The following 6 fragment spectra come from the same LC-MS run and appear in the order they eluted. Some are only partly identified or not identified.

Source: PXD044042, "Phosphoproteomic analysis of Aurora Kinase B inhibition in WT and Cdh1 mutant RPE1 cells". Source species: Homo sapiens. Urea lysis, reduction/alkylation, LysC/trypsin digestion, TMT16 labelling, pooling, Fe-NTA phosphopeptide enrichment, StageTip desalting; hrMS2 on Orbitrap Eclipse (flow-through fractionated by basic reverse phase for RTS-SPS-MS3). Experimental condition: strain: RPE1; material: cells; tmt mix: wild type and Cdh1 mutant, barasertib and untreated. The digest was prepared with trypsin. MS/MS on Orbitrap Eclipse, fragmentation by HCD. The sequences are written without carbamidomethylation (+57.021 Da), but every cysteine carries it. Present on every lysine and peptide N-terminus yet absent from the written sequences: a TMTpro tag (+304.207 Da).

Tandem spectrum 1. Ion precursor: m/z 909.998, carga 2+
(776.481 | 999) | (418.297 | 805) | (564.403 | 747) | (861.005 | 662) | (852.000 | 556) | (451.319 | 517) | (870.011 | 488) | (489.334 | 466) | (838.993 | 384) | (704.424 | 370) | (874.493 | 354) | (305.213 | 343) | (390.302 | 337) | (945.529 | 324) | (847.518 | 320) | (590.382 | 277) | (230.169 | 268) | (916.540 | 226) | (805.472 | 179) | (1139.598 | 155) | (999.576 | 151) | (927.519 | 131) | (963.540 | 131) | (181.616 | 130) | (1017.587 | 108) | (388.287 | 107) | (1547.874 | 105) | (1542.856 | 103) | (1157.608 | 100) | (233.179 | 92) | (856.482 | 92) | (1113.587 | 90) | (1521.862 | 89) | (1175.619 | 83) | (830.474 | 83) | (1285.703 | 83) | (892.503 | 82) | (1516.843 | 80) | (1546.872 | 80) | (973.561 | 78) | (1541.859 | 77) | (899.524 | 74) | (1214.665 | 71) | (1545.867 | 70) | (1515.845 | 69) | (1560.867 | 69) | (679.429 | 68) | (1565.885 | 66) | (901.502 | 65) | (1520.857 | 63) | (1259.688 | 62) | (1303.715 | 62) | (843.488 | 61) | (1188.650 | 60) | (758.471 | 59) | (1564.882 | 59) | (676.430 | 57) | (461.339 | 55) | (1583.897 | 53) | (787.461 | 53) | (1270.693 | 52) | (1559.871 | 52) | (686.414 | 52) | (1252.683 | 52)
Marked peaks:
m/z 451.319: y1 +K
m/z 564.403: y2 +L
m/z 679.429: y3 +D
m/z 776.481: y4 +P
m/z 847.518: y5 +A
m/z 418.297: b1 +L
m/z 489.334: b2 +A
m/z 590.382: b3 +T
m/z 704.424: b4 +N
m/z 805.472: b5 +T
m/z 758.471: y4-H2O
m/z 916.540: y6-H3PO4
m/z 1017.587: y7-H3PO4
m/z 1303.715: y10-H3PO4
m/z 686.414: b4-H2O
m/z 787.461: b5-H2O
m/z 874.493: b6-H3PO4
m/z 945.529: b7-H3PO4
m/z 1157.608: b9-H3PO4
m/z 1270.693: b10-H3PO4
m/z 390.302: a1
m/z 461.339: a2
m/z 676.430: a4
m/z 861.005: precursor-H3PO4 2+
m/z 305.213: cleaved tag
Plausible peptides:
#1 LATNTS[Phospho]APDLK (0.99)
Protein match: Microtubule-associated protein 4 (MAP4, P27816) | Stretches of unproven order: none

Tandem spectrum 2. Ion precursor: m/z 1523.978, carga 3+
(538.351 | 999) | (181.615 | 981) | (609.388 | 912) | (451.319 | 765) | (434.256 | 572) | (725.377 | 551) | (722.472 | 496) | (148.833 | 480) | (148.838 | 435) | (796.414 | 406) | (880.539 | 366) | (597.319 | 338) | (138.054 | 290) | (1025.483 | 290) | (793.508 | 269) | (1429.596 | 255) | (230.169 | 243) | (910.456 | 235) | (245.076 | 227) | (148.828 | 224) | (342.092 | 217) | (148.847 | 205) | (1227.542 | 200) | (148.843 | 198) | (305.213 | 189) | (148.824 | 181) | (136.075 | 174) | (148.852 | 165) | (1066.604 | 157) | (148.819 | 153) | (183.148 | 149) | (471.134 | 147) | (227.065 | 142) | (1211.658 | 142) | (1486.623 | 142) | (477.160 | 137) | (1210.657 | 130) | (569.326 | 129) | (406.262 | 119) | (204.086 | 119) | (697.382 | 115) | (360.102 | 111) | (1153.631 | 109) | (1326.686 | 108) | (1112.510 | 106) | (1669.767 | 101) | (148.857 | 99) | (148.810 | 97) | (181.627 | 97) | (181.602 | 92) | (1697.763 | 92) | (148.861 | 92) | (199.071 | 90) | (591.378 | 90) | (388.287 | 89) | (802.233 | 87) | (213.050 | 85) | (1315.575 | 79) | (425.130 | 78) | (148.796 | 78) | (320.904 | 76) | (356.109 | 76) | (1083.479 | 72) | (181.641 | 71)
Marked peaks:
m/z 451.319: y1 +K
m/z 538.351: y2 +S
m/z 609.388: y3 +A
m/z 722.472: y4 +L
m/z 793.508: y5 +A
m/z 880.539: y6 +S
m/z 1066.604: y8 +GE
m/z 1153.631: y9 +S
m/z 1210.657: y10 +G
m/z 434.256: b1 +E
m/z 597.319: b2 +Y
m/z 725.377: b3 +Q
m/z 796.414: b4 +A
m/z 910.456: b5 +N
m/z 1025.483: b6 +D
m/z 1112.510: b7 +S
m/z 1227.542: b8 +D
m/z 1429.596: b10 +SD
m/z 1486.623: b11 +G
m/z 591.378: y3-H2O
m/z 406.262: a1
m/z 569.326: a2
m/z 697.382: a3
m/z 227.065: internal DE-H2O
m/z 245.076: internal DE
m/z 342.092: internal DDE-H2O
m/z 360.102: internal DDE
m/z 136.075: imm Y
m/z 305.213: cleaved tag
m/z 1211.658: y10 M+1
Plausible peptides:
#1 EYQANDSDSDGPILYT[Phospho]DDEDEDEDEDGSGESALASK (0.75)
#2 EYQANDSDSDGPILY[Phospho]TDDEDEDEDEDGSGESALASK (0.20)
Positional isomers that this scan does not fully resolve.
Protein match: Phosphatase and actin regulator 2 (PHACTR2, O75167)

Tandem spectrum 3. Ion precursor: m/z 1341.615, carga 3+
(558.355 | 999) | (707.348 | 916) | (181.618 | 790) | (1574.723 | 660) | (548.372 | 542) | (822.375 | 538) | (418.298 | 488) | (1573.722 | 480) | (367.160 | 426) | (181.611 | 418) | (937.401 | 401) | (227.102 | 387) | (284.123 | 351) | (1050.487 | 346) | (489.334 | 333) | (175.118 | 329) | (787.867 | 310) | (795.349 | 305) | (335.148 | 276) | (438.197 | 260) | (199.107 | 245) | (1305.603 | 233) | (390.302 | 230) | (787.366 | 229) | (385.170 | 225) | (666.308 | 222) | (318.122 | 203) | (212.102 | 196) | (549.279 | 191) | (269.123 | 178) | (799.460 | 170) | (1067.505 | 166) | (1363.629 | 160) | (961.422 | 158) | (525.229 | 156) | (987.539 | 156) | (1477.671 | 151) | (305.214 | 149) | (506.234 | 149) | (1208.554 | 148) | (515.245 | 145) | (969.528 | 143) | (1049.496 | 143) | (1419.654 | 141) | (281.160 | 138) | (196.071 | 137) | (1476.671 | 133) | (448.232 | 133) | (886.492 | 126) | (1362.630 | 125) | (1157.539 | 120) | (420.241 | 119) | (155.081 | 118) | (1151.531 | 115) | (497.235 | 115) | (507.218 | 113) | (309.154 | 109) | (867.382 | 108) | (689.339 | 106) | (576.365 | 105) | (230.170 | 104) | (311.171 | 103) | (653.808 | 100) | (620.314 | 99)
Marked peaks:
m/z 175.118: y1 +R
m/z 335.148: y2 +C
m/z 448.232: y3 +I
m/z 549.279: y4 +T
m/z 620.314: y5 +A
m/z 707.348: y6 +S
m/z 822.375: y7 +D
m/z 937.401: y8 +D
m/z 1050.487: y9 +L
m/z 1151.531: y10 +T
m/z 1208.554: y11 +G
m/z 1305.603: y12 +P
m/z 1362.630: y13 +G
m/z 1419.654: y14 +G
m/z 1476.671: y15 +G
m/z 1573.722: y16 +P
m/z 787.366: y16 2+
m/z 418.298: b1 +L
m/z 489.334: b2 +A
m/z 318.122: y2-NH3
m/z 689.339: y6-H2O
m/z 558.355: b3-H3PO4
m/z 799.460: b6-H3PO4
m/z 886.492: b7-H3PO4
m/z 987.539: b8-H3PO4
m/z 1067.505: b8-H2O
m/z 390.302: a1
m/z 155.081: internal PG
m/z 199.107: internal PE-CO
m/z 212.102: internal PGG
m/z 227.102: internal PE
m/z 269.123: internal PGGG
m/z 284.123: internal PEG
m/z 385.170: internal PEGT
m/z 305.214: cleaved tag
m/z 787.867: y16 2+ M+1
m/z 1363.629: y13 M+1
m/z 1477.671: y15 M+1
m/z 1574.723: y16 M+1
Plausible peptides:
#1 LAS[Phospho]PSGSTSS[Phospho]GLEVVAPEGTSAPGGGPGTLDDSATICR (0.25)
#2 LAS[Phospho]PSGSTS[Phospho]SGLEVVAPEGTSAPGGGPGTLDDSATICR (0.15)
#3 LASPS[Phospho]GSTSS[Phospho]GLEVVAPEGTSAPGGGPGTLDDSATICR (0.15)
#4 LAS[Phospho]PSGSTSSGLEVVAPEGTS[Phospho]APGGGPGTLDDSATICR (0.10)
#5 something unlisted (0.35)
Positional isomers that this scan does not fully resolve.

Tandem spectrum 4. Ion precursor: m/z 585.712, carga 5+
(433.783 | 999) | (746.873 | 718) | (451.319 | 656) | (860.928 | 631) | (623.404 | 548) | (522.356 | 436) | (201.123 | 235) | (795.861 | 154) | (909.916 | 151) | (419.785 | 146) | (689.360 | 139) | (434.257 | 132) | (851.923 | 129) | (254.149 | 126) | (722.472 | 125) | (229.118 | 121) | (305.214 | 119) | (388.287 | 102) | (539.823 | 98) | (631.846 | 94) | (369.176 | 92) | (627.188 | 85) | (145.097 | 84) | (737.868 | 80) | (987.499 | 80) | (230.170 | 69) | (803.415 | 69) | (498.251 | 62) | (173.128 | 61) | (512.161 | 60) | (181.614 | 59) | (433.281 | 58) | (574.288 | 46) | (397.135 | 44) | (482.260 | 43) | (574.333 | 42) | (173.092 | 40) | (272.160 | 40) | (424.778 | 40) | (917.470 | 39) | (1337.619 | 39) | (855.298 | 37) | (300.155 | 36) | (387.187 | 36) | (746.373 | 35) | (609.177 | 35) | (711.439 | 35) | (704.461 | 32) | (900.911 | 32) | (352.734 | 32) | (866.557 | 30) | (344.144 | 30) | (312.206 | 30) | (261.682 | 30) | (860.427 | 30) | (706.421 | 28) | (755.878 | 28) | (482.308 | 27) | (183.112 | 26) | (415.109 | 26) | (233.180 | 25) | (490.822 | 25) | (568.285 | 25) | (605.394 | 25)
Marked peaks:
m/z 451.319: y1 +K
m/z 522.356: y2 +A
m/z 261.682: y2 2+
m/z 623.404: y3 +T
m/z 312.206: y3 2+
m/z 722.472: y4 +V
m/z 434.257: b1 +E
m/z 866.557: b2 +K
m/z 433.783: b2 2+
m/z 482.308: b3 2+ +P
m/z 539.823: b4 2+ +D
m/z 795.861: b8 2+
m/z 909.916: b10 2+ +LD
m/z 605.394: y3-H2O
m/z 704.461: y4-H2O
m/z 352.734: y4-H2O 2+
m/z 424.778: b2-H2O 2+
m/z 574.333: b5-H3PO4 2+
m/z 631.846: b6-H3PO4 2+
m/z 689.360: b7-H3PO4 2+
m/z 746.873: b8-H3PO4 2+
m/z 803.415: b9-H3PO4 2+
m/z 860.928: b10-H3PO4 2+
m/z 900.911: b10-H2O 2+
m/z 917.470: b11-H3PO4 2+
m/z 145.097: internal TA-CO
m/z 173.092: internal TA
m/z 173.128: internal SL-CO
m/z 183.112: internal SL-H2O
m/z 201.123: internal SL
m/z 229.118: internal DL
m/z 254.149: internal IAS-H2O
m/z 272.160: internal IAS
m/z 300.155: internal DIA
m/z 344.144: internal DDL
m/z 387.187: internal DIAS
m/z 305.214: cleaved tag
Plausible peptides:
#1 EKPDS[Phospho]DDDLDIASLVTAK (0.99)
Protein match: Leucine zipper protein 1 (LUZP1, Q86V48) | Stretches of unproven order: S5-D8, L9-D10, I11-L14

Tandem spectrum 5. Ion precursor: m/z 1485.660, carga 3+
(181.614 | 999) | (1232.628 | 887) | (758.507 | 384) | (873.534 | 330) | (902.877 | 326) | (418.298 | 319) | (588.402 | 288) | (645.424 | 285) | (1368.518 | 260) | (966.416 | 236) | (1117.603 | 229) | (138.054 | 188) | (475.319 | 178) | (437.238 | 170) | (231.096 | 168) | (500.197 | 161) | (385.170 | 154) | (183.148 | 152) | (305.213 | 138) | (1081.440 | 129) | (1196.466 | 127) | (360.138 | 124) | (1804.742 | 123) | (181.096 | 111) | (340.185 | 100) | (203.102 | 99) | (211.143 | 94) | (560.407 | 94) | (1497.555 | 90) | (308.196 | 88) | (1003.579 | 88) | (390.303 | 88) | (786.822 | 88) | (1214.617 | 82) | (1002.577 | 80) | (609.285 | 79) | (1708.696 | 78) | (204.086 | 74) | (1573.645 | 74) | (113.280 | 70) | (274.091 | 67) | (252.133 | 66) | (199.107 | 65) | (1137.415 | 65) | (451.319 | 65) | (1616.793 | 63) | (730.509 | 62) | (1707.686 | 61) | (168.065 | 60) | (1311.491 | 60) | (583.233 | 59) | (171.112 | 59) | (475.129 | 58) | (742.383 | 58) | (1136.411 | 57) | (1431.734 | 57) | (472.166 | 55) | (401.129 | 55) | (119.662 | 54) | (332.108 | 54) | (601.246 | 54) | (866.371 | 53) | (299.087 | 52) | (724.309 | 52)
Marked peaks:
m/z 966.416: y8
m/z 1081.440: y9 +D
m/z 1196.466: y10 +D
m/z 1311.491: y11 +D
m/z 1368.518: y12 +G
m/z 1497.555: y13 +E
m/z 1707.686: y15 +PL
m/z 1804.742: y16 +P
m/z 902.877: y16 2+
m/z 418.298: b1 +L
m/z 475.319: b2 +G
m/z 588.402: b3 +L
m/z 645.424: b4 +G
m/z 758.507: b5 +I
m/z 873.534: b6 +D
m/z 1002.577: b7 +E
m/z 1117.603: b8 +D
m/z 1232.628: b9 +D
m/z 1616.793: b13
m/z 1214.617: b9-H2O
m/z 390.303: a1
m/z 560.407: a3
m/z 730.509: a5
m/z 171.112: internal GL
m/z 181.096: internal PT-H2O
m/z 183.148: internal PL-CO
m/z 199.107: internal PT
m/z 203.102: internal TE-CO
m/z 211.143: internal PL
m/z 231.096: internal TE
m/z 308.196: internal PPL
m/z 332.108: internal DDT
m/z 340.185: internal PLE
m/z 360.138: internal TEE
m/z 385.170: internal DPTA
m/z 437.238: internal PPLE
m/z 475.129: internal DEDD
m/z 500.197: internal PTADD
m/z 601.246: internal PTADDT
m/z 609.285: internal PPLEGD
m/z 305.213: cleaved tag
m/z 1003.579: b7 M+1
m/z 1708.696: y15 M+1
Plausible peptides:
#1 LGLGIDEDDPTADDTSAAVTEEMPPLEGDDDTSRMEEVD (0.90)
Protein match: Heat shock protein HSP 90-alpha (HSP90AA1, P07900) | Stretches of unproven order: P10-D13, D14-M23, P25-L26, T32-D39

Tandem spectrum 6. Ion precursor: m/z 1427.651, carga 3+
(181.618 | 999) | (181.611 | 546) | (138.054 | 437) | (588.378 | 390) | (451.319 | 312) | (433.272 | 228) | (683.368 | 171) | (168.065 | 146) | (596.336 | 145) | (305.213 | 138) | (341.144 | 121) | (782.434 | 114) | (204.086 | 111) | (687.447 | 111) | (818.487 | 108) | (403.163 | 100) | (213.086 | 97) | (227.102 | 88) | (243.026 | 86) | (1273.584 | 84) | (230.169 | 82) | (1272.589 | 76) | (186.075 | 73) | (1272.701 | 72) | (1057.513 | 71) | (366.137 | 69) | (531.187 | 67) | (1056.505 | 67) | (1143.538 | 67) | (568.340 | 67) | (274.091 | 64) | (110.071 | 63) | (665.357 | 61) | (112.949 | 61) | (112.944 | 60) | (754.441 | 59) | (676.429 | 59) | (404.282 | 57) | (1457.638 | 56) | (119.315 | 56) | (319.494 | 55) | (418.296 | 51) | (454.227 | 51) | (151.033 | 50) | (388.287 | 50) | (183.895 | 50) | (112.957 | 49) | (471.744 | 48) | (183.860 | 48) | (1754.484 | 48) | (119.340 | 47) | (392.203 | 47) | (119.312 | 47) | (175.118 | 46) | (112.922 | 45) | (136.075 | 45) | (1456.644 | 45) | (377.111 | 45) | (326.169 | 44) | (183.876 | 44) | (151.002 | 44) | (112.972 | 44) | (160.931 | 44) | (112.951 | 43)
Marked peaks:
m/z 451.319: y1 +K
m/z 588.378: y2 +H
m/z 687.447: y3 +V
m/z 818.487: y4 +M
m/z 433.272: b1 +Q
m/z 596.336: b2 +Y
m/z 683.368: b3 +S
m/z 782.434: b4 +V
m/z 1056.505: b6 +CN
m/z 1143.538: b7 +S
m/z 1272.589: b8 +E
m/z 665.357: b3-H2O
m/z 1456.644: b10-H3PO4
m/z 568.340: a2
m/z 754.441: a4
m/z 341.144: internal PDQ
m/z 377.111: internal SCE
m/z 403.163: internal CEI
m/z 454.227: internal PDQL
m/z 531.187: internal PGSCE
m/z 110.071: imm H
m/z 136.075: imm Y
m/z 305.213: cleaved tag
m/z 1057.513: b6 M+1
m/z 1273.584: b8 M+1
m/z 1457.638: b10-H3PO4 M+1
Plausible peptides:
#1 QYSVCNSEDS[Phospho]PGSCEILYFNMGSPDQLMVHK (0.75)
#2 QYSVCNSEDSPGSCEILY[Phospho]FNMGSPDQLMVHK (0.05)
#3 something unlisted (0.20)
Positional isomers that this scan does not fully resolve.